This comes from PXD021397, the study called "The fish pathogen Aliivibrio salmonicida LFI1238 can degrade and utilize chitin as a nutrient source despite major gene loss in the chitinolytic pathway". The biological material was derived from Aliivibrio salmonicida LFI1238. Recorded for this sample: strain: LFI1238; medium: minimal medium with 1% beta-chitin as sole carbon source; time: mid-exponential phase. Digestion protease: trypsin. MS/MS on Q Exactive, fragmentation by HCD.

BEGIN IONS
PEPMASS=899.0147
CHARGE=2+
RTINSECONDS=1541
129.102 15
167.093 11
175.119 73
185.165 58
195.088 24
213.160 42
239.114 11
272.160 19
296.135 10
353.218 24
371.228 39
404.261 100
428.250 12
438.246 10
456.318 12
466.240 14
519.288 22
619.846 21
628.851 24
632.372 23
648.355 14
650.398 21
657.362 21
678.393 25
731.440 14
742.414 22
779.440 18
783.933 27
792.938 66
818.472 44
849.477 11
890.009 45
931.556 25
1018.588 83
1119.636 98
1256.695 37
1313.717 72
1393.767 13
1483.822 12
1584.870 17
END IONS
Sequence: VITGLGHTSLSVLDTKR, 99%
Elemental formula: C78H137N23O25 | Monoisotopic mass: 1796.0156 Da | Error: -0.4 ppm | Explained intensity: 95% | Bonds covered: 15 of 16 | Source protein: Outer membrane protein TolC (tolC, B6ELZ6) | Location: 204-220
Peak assignments:
* 404.261 = y3
* 1119.636 = y10
* 1018.588 = y9
* 175.119 = y1
* 1313.717 = y12
* 792.938 = y15++
* 185.165 = a2
* 890.009 = p-H2O++
* 818.472 = y7
* 213.160 = b2
* 371.228 = b4
* 1256.695 = y11
* 783.933 = y15-H2O++
* 678.393 = b7
* 931.556 = y8
* 195.088 = internal GH
* 353.218 = b4-H2O
* 628.851 = y11++
* 632.372 = y5
* 742.414 = y14++
* 519.288 = y4
* 619.846 = y11-H2O++
* 657.362 = y12++
* 650.398 = a7
* 272.160 = internal ITG
* 779.440 = b8
* 1584.870 = y15
* 731.440 = y6
* 648.355 = y12-H2O++
* 1393.767 = b14
* 1483.822 = y14
* 849.477 = y16++
* 239.114 = internal HT
* 167.093 = internal GH-CO
* 296.135 = internal GHT